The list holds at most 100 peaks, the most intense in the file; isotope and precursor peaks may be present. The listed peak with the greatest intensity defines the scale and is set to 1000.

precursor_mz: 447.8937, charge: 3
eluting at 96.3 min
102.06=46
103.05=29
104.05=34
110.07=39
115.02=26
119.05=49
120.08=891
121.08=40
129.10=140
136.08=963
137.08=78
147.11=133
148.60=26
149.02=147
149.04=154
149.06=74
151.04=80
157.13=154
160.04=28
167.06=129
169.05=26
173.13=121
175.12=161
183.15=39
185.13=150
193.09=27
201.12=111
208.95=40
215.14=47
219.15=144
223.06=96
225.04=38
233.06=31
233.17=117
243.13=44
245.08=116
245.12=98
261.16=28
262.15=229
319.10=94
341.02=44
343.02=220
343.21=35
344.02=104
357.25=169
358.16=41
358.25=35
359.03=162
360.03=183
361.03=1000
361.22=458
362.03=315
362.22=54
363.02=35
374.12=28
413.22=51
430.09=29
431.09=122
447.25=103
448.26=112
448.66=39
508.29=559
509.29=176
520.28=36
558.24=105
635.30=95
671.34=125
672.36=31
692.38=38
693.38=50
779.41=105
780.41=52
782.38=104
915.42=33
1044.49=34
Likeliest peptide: IALEDEYFVSR (0.99)
Explained intensity: 47%
Cleavages seen: 7 of 10
Precursor neutral mass: 1340.659 Da
Residues the ladder does not order: I1-A2, L3-E4, D5-E6
Annotation:
- imm. E, 102.06
- imm. F, 120.08
- imm. F 13C, 121.08
- imm. Y, 136.08
- imm. Y 13C, 137.08
- a(2), 157.13
- y(1), 175.12
- b(2), 185.13
- LE-CO internal, 215.14
- LE internal, 243.13
- ED internal, 245.08
- y(2)-NH3, 245.12
- y(2), 262.15
- y(3)-H2O, 343.21
- LED internal, 358.16
- y(3), 361.22
- y(3) 13C, 362.22
- EDE internal, 374.12
- y(4), 508.29
- y(4) 13C, 509.29
- y(5), 671.34
- y(6)-H2O, 782.38
- y(7), 915.42

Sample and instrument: enzyme=trypsin. Fragmentation was carried out by HCD, with Q Exactive HF as the instrument.